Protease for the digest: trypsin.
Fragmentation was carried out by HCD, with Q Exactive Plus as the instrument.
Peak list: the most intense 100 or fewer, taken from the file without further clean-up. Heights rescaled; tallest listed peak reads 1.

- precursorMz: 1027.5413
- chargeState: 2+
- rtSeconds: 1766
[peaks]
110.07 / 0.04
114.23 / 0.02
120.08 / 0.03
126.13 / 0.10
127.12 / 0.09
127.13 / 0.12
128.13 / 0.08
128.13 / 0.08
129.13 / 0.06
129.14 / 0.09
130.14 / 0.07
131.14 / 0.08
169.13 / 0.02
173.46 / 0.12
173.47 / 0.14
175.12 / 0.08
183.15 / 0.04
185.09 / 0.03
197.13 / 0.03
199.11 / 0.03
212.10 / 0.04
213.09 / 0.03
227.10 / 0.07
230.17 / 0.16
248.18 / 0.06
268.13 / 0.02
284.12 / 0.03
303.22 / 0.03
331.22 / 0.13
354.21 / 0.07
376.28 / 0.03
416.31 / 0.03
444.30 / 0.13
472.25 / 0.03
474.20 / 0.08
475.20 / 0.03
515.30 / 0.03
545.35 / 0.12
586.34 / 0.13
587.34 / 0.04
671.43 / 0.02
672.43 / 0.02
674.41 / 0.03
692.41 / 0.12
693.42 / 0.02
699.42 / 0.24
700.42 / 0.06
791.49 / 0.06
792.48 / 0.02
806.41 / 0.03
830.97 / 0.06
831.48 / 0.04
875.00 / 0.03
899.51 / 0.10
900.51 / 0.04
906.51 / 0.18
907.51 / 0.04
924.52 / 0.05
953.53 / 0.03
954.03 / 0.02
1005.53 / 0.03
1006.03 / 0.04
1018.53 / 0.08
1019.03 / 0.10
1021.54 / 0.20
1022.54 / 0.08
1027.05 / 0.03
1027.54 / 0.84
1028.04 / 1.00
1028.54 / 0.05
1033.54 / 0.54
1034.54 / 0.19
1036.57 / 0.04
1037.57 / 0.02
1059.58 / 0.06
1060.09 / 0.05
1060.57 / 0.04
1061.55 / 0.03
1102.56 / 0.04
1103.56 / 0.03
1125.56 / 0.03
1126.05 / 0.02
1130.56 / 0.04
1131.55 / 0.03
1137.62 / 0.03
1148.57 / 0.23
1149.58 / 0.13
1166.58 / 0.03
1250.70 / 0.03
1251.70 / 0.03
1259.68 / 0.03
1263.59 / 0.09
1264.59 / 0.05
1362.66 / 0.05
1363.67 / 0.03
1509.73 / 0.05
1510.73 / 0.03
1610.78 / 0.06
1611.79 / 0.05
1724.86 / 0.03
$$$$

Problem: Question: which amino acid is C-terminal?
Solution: R, that is, arginine.

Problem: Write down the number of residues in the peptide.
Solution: Peptide length = 17 residues.

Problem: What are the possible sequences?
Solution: [TMT6plex]-TITFVDN[Deamidated]GAVSFSNPVR (confidence 99%)

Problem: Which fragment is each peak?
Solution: 175.12 y1, 806.41 y7, 1033.54 y10, 1148.57 y11, 1263.59 y12, 1362.66 y13, 1509.73 y14, 1610.78 y15, 331.22 b1, 444.30 b2, 545.35 b3, 692.41 b4, 791.49 b5, 906.51 b6, 1021.54 b7, 354.21 y3-NH3, 1130.56 y11-H2O, 674.41 b4-H2O, 303.22 a1, 416.31 a2, 1018.53 prec-H2O²⁺, 1027.54 prec²⁺, 169.13 int(PV-CO), 197.13 int(PV), 212.10 int(NP), 120.08 immonium F, 230.17 cleaved tag, 126.13 reporter, 127.12 reporter, 127.13 reporter, 128.13 reporter, 128.13 reporter, 129.13 reporter, 129.14 reporter, 130.14 reporter, 131.14 reporter, 693.42 b4+i, 907.51 b6+i, 1019.03 prec-H2O²⁺+i, 1022.54 b7+i, 1028.04 prec²⁺+i, 1028.54 prec²⁺+2i, 1034.54 y10+i, 1131.55 y11-H2O+i, 1149.58 y11+i, 1264.59 y12+i, 1363.67 y13+i, 1510.73 y14+i, 1611.79 y15+i